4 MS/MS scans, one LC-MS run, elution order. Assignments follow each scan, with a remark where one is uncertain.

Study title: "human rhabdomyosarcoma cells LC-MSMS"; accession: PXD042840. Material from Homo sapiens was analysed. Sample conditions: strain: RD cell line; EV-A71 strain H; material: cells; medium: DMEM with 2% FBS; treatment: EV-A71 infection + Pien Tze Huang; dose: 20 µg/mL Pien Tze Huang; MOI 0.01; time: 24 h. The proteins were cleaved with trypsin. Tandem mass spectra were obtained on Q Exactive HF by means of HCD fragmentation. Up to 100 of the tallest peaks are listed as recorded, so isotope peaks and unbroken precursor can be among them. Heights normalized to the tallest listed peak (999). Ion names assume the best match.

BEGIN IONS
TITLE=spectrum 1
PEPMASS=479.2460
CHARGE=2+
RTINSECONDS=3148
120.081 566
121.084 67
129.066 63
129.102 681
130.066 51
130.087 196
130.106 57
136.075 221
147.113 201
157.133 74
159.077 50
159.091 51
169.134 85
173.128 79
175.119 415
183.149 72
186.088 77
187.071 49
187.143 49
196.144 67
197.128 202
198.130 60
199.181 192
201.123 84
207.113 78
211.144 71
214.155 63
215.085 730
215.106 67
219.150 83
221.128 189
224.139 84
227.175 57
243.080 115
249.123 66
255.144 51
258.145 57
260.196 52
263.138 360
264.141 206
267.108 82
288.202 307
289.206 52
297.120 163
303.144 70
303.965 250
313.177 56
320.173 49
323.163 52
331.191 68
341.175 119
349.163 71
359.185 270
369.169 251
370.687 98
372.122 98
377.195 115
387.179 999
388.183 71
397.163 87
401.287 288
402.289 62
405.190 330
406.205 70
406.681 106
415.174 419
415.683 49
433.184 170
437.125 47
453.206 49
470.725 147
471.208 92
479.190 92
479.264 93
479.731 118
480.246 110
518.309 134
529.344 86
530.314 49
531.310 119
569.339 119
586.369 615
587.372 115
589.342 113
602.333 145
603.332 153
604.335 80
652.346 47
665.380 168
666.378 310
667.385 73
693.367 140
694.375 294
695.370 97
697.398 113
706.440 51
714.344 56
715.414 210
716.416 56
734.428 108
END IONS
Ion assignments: 175.119 (y1+ +R), 288.202 (y2+ +L), 401.287 (y3+ +L), 529.344 (y4+ +Q), 586.369 (y5+ +G), 715.414 (y6+ +E), 243.080 (b2+ +C[+39.9949]V), 372.122 (b3+ +E), 569.339 (y5-NH3+), 697.398 (y6-H2O+), 215.085 (a2+), 470.725 (precursor-NH3++), 289.206 (y2+ 13C), 402.289 (y3+ 13C), 587.372 (y5+ 13C), 716.416 (y6+ 13C)
Candidates, best first:
  C[+39.9949]VEGQLLR (prob. 0.75)

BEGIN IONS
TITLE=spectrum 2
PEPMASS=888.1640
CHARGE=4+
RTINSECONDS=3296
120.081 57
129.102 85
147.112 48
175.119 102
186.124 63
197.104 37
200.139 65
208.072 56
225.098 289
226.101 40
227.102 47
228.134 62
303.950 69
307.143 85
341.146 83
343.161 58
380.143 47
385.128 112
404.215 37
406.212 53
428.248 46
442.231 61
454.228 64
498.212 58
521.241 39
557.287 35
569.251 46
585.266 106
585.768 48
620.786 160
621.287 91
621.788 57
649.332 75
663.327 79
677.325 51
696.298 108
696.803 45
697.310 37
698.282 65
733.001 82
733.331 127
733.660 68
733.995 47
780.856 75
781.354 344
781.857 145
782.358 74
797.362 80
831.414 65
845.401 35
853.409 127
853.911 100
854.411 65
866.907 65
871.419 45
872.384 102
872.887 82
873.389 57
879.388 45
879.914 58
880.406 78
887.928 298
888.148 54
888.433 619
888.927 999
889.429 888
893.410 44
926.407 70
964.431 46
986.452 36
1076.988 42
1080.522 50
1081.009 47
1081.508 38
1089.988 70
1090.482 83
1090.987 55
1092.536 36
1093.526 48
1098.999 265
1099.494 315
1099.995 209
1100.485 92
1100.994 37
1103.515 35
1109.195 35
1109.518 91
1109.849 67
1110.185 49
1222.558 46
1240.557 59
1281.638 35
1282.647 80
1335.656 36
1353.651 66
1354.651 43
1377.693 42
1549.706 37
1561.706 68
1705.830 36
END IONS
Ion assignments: 147.112 (y1+ +K), 307.143 (y2+ +C[+57.0215]), 406.212 (y3+ +V), 521.241 (y4+ +D), 649.332 (y5+ +K), 893.410 (y7+ +ED), 964.431 (y8+ +A), 1705.830 (y15+), 853.409 (y15++), 1098.999 (y19++), 733.001 (y19+++), 1109.195 (y29+++), 225.098 (b2+ +SH), 385.128 (b3+ +C[+57.0215]), 498.212 (b4+ +I), 569.251 (b5+ +A), 698.282 (b6+ +E), 797.362 (b7+ +V), 926.407 (b8+ +E), 585.266 (b10++ +KD), 1240.557 (b11+ +A), 620.786 (b11++), 1353.651 (b12+ +I), 677.325 (b12++), 129.102 (y1-H2O+), 1089.988 (y19-H2O++), 1222.558 (b11-H2O+), 1335.656 (b12-H2O+), 197.104 (a2+), 200.139 (internal NL-CO), 228.134 (internal NL), 428.248 (internal KDAI), 120.081 (imm. F), 226.101 (b2+ 13C), 585.768 (b10++ 13C), 621.287 (b11++ 13C), 621.788 (b11++ 13C2), 733.331 (y19+++ 13C), 733.660 (y19+++ 13C2), 733.995 (y19+++ 13C3), 853.911 (y15++ 13C), 854.411 (y15++ 13C2), 1090.482 (y19-H2O++ 13C), 1090.987 (y19-H2O++ 13C2), 1099.494 (y19++ 13C), 1099.995 (y19++ 13C2), 1354.651 (b12+ 13C)
Candidates, best first:
  SHC[+57.0215]IAEVEKDAIPENLPPLTADFAEDKDVC[+57.0215]K and a potassium ion in place of a proton (+37.956 Da), position not fixed by the fragments (prob. 0.90)

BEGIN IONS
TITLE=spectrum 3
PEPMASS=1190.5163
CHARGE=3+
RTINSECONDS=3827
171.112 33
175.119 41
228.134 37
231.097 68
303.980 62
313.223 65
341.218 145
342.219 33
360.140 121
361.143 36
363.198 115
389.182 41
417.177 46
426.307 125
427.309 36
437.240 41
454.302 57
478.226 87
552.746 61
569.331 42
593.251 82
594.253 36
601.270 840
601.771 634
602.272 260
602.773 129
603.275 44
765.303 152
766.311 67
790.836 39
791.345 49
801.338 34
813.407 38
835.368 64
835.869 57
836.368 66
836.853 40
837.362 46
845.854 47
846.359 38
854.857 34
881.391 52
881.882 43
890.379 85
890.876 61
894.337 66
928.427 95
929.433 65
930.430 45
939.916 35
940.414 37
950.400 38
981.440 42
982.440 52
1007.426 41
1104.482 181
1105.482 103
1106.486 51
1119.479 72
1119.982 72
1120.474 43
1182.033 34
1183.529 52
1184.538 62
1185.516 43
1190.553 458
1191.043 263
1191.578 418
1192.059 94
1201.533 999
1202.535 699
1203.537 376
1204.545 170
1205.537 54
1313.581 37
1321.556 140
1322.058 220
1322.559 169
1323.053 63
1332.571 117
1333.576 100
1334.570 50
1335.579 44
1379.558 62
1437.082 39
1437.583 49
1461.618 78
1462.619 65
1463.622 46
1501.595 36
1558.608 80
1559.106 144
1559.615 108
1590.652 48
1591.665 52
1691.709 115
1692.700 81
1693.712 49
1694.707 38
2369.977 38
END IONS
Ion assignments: 175.119 (y1+ +R), 363.198 (y3+ +TS), 478.226 (y4+ +D), 593.251 (y5+ +D), 765.303 (y7+ +GD), 894.337 (y8+ +E), 1007.426 (y9+ +L), 1104.482 (y10+ +P), 552.746 (y10++), 1201.533 (y11+ +P), 601.270 (y11++), 1332.571 (y12+ +M), 1461.618 (y13+ +E), 1590.652 (y14+ +E), 1691.709 (y15+ +T), 1321.556 (y25++), 1558.608 (y29++), 171.112 (b2+ +LG), 341.218 (b4+ +LG), 454.302 (b5+ +I), 569.331 (b6+ +D), 813.407 (b8+ +ED), 928.427 (b9+ +D), 1183.529 (y11-H2O+), 837.362 (y15-H2O++), 313.223 (a4+), 426.307 (a5+), 228.134 (internal GLG), 231.097 (internal TE), 360.140 (internal TEE), 437.240 (internal PPLE), 342.219 (b4+ 13C), 361.143 (internal TEE 13C), 427.309 (a5+ 13C), 594.253 (y5+ 13C), 601.771 (y11++ 13C), 602.272 (y11++ 13C2), 602.773 (y11++ 13C3), 766.311 (y7+ 13C), 929.433 (b9+ 13C), 930.430 (b9+ 13C2), 1105.482 (y10+ 13C), 1106.486 (y10+ 13C2), 1184.538 (y11-H2O+ 13C), 1202.535 (y11+ 13C), 1203.537 (y11+ 13C2), 1204.545 (y11+ 13C3), 1322.058 (y25++ 13C), 1322.559 (y25++ 13C2), 1323.053 (y25++ 13C3), 1333.576 (y12+ 13C), 1334.570 (y12+ 13C2), 1335.579 (y12+ 13C3), 1462.619 (y13+ 13C), 1463.622 (y13+ 13C2), 1559.106 (y29++ 13C), 1559.615 (y29++ 13C2), 1591.665 (y14+ 13C), 1692.700 (y15+ 13C), 1693.712 (y15+ 13C2), 1694.707 (y15+ 13C3)
Candidates, best first:
  LGLGIDEDDPTADDTSAAVTEEMPPLEGDDDTSR, carrying a sodium ion in place of a proton (+21.982 Da) at an undetermined site (prob. 0.90)

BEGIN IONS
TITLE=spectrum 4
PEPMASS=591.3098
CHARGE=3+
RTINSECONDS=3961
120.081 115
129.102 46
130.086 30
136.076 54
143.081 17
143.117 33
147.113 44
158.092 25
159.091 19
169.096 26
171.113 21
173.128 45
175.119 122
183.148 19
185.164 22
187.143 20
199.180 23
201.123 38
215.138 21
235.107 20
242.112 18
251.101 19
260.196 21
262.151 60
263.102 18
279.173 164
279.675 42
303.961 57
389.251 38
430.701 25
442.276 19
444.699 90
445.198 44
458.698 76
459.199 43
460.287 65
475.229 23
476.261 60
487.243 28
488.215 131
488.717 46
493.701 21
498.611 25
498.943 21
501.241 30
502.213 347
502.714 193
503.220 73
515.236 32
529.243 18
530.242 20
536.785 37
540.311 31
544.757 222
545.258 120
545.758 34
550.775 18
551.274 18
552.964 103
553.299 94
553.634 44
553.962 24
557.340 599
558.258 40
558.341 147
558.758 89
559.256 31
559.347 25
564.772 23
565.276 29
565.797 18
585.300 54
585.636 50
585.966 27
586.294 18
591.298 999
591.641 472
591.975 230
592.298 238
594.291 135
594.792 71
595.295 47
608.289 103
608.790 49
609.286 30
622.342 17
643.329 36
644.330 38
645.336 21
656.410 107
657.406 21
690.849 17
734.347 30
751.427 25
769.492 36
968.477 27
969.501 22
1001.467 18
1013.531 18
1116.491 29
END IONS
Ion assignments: 175.119 (y1+ +R), 389.251 (y3+ +TL), 460.287 (y4+ +A), 557.340 (y5+ +P), 279.173 (y5++), 656.410 (y6+ +V), 769.492 (y7+ +I), 565.797 (y10++ +PPE[+37.9469]), 622.342 (y11++ +L), 498.611 (y13+++ +LH), 552.964 (y14+++ +Y), 529.243 (b4+), 502.213 (b8++), 558.758 (b9++ +I), 608.289 (b10++ +V), 158.092 (y1-NH3+), 442.276 (y4-H2O+), 540.311 (y5-NH3+), 251.101 (a2+), 585.300 (precursor-H2O+++), 169.096 (internal PA), 187.143 (internal TL-CO), 215.138 (internal TL), 136.076 (imm. Y), 279.675 (y5++ 13C), 498.943 (y13+++ 13C), 502.714 (b8++ 13C), 503.220 (b8++ 13C2), 553.299 (y14+++ 13C), 553.634 (y14+++ 13C2), 558.341 (y5+ 13C), 559.256 (b9++ 13C), 559.347 (y5+ 13C2), 585.636 (precursor-H2O+++ 13C), 585.966 (precursor-H2O+++ 13C2), 608.790 (b10++ 13C)
Candidates, best first:
  DYLHLPPEIVPATLR plus a calcium ion in place of two protons (+37.947 Da), site not determined (prob. 0.90)